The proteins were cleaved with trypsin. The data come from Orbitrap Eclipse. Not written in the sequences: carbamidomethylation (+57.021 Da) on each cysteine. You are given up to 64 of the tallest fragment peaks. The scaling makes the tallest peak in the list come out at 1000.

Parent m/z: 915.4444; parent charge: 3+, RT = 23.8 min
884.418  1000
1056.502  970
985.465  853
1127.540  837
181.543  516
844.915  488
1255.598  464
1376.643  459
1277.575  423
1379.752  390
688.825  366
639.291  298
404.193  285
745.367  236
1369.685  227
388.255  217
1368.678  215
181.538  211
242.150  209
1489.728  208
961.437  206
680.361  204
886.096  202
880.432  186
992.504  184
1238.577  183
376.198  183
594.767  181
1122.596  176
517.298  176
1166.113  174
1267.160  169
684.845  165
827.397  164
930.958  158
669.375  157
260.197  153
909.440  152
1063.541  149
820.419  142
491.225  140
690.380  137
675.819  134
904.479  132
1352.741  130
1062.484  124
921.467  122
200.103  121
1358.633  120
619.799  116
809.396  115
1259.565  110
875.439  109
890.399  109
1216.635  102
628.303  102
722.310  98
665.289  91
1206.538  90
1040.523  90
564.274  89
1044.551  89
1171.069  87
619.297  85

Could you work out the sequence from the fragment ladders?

The precursor appears at m/z 915.4444 with charge 3+; its neutral mass is 2743.311 Da.

For the y series, read from the C-terminus and start from water plus a proton (19.018):
y2 260.197: +241.179 = tentatively K + L/I, order unknown
y3 388.255: +128.058 = Q
y4 517.298: +129.043 = E
y5 680.361: +163.063 = Y
y6 827.397: +147.036 = M(+15.99)
y7 884.418: +57.021 = G
y8 985.465: +101.047 = T
y9 1056.502: +71.037 = A
y10 1127.540: +71.038 = A
y11 1255.598: +128.058 = Q
y12 1368.678: +113.080 = L/I
Remainder from the last y ion to MH+: 1375.64 = residues left unassigned

Stepping through the b ions from the N-terminus, beginning from a proton (1.007):
b? 200.103: +199.096 = tentatively A + Q, order unknown
b? 404.193: +204.090 = tentatively F + G, order unknown
b? 491.225: +87.032 = S
b? 665.289: +174.064 = maybe S + S
b? 722.310: +57.021 = G
b? 890.399: +168.089 = tentatively A + P, order unknown
b? 961.437: +71.038 = A
b? 1062.484: +101.047 = T
b? 1206.538: +144.054 = tentatively G + S, order unknown
b? 1277.575: +71.037 = A
b? 1376.643: +99.068 = V
b? 1489.728: +113.085 = L/I

Together the steps give [gap 199.096][gap 204.090]S[gap 174.064]G[gap 168.089]AT[gap 144.054]AVLQAATGM(ox)YEQ[gap 241.179], with each open stretch written as its mass. Mass does not tell L from I, so L stands for either.

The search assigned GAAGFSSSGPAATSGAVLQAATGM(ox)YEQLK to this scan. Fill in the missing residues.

GAA accounts for the 199.096 gap (calc. 199.096).
GF accounts for the 204.090 gap (calc. 204.090).
SS accounts for the 174.064 gap (calc. 174.064).
PA accounts for the 168.089 gap (calc. 168.090).
SG accounts for the 144.054 gap (calc. 144.053).
LK accounts for the 241.179 gap (calc. 241.179).
Peptide mass: 2743.312 Da (calculated).

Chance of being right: 99%
Explained peaks: y2+ at 260.197; y3+ at 388.255; y4+ at 517.298; y5+ at 680.361; y6+ at 827.397; y7+ at 884.418; y8+ at 985.465; y9+ at 1056.502; y10+ at 1127.540; y10++ at 564.274; y11+ at 1255.598; y11++ at 628.303; y12+ at 1368.678; y12++ at 684.845; y21++ at 1040.523; y24++ at 1171.069; b3+ at 200.103; b5+ at 404.193; b6+ at 491.225; b8+ at 665.289; b9+ at 722.310; b11+ at 890.399; b12+ at 961.437; b13+ at 1062.484; b15+ at 1206.538; b16+ at 1277.575; b17+ at 1376.643; b18+ at 1489.728; y7-CH4SO+ at 820.419; y8-CH4SO+ at 921.467; y9-CH4SO+ at 992.504; y10-CH4SO+ at 1063.541; y11-NH3+ at 1238.577; y11-H2O++ at 619.297; b16-H2O+ at 1259.565; b17-H2O+ at 1358.633; a5+ at 376.198; precursor-H2O+++ at 909.440; int LQ at 242.150; y11-H2O++ 13C at 619.799; y12+ 13C at 1369.685